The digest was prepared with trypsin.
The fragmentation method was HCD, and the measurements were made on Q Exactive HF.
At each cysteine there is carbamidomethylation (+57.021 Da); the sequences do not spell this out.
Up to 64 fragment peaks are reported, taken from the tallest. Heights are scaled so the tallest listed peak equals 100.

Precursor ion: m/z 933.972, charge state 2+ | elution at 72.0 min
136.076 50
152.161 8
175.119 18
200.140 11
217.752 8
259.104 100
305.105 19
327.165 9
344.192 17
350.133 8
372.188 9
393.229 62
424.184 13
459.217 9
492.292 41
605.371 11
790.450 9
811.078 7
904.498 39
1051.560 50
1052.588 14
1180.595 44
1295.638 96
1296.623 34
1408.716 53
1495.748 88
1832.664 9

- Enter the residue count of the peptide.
  Peptide length = 17 residues.

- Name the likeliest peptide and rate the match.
  1) SGNISLDEFNNALVAFR (99%)

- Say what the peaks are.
  y(1) at 175.12, b(3) at 259.10, a(4) at 344.19, b(4) at 372.19, y(3) at 393.23, b(5) at 459.22, y(4) at 492.29, y(5) at 605.37, y(7) at 790.45, y(8) at 904.50, y(9) at 1051.56, y(10) at 1180.60, y(11) at 1295.64, y(12) at 1408.72, y(13) at 1495.75

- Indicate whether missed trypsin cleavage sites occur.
  Count: 0.

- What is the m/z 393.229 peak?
  For m/z 393.229, the assignment is y(3): the last 3 residues (AFR), charge 1+.

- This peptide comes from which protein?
  EF-hand domain-containing protein (SMACR_04280, A0A8S9A3X5), residues 234 to 250.

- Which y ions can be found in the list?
  y1, y3, y4, y5, y7, y8, y9, y10, y11, y12 and y13.